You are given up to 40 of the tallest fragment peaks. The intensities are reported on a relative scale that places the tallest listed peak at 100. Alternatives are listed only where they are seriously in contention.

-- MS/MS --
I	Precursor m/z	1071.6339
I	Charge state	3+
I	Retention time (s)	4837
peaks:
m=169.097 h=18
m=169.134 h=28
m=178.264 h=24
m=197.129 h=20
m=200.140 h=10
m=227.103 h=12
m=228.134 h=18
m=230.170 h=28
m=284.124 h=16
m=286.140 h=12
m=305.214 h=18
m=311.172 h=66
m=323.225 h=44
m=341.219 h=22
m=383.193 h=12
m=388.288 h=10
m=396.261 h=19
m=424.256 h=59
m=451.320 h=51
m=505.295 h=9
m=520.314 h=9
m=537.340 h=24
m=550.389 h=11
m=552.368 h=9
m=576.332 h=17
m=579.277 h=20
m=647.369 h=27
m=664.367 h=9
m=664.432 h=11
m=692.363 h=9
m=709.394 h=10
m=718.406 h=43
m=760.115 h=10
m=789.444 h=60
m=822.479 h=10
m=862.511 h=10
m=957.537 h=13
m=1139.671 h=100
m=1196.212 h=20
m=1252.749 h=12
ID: VGEPVNLLIPFQGK[TMTpro]PRPQVTWTK[TMTpro] - highly likely, 90%
PTMs: a TMTpro tag on K14 and a TMTpro tag on K23
Formula: C138[13C]14H244N34[15N]4O37
From protein: Myosin-binding protein C, cardiac-type (Mybpc3, O70468)
Taxon: Mus musculus
Residues whose order the peaks leave open: V1-E3, V5-L7, P10-W21
Fragment matches:
m/z 284.124: internal GEP
m/z 286.140: b3
m/z 305.214: intact tag
m/z 311.172: internal PVN
m/z 341.219: internal NLL
m/z 383.193: b4
m/z 424.256: internal PVNL
m/z 451.320: y1
m/z 537.340: internal PVNLL
m/z 552.368: y2
m/z 579.277: b6-NH3
m/z 692.363: b7-NH3
m/z 709.394: b7
m/z 822.479: b8
m/z 862.511: internal PFQGK[TMTpro]
m/z 1139.671: y14++
m/z 1196.212: y15++
m/z 1252.749: y16++

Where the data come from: This one is from Mus musculus. Sample details: material: heart. Enzymatic digestion was performed using trypsin. Measured on Orbitrap Fusion Lumos (HCD).